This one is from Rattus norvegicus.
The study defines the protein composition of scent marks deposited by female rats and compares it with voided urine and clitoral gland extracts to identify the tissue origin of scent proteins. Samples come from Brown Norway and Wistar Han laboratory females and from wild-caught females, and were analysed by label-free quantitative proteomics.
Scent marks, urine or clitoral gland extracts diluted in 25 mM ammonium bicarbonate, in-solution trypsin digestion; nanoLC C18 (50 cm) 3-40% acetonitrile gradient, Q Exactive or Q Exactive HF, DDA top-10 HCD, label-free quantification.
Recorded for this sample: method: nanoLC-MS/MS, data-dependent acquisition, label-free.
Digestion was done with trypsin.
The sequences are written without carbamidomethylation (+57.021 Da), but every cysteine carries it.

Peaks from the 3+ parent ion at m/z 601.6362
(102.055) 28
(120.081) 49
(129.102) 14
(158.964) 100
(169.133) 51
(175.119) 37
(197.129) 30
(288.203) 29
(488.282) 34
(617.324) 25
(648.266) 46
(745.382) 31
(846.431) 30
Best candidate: PVPSSFNDITQEAELR
Est. probability: 90%
Monoisotopic mass: 1801.8846 Da | Precursor mass error: +1.2 ppm | Intensity explained: 77% | Bond coverage: 7 of 15 | Species: Rattus norvegicus | Neutral mass: 1801.887 Da | Termini: one end was not made by the enzyme | Order not shown by the fragments: P1-V2, P3-I9, A13-E14
Peak assignments: immonium E = 102.06; immonium F = 120.08; a2 = 169.13; y1 = 175.12; b2 = 197.13; y2 = 288.20; y4 = 488.28; y5 = 617.32; PSSFND internal = 648.27; y6 = 745.38; y7 = 846.43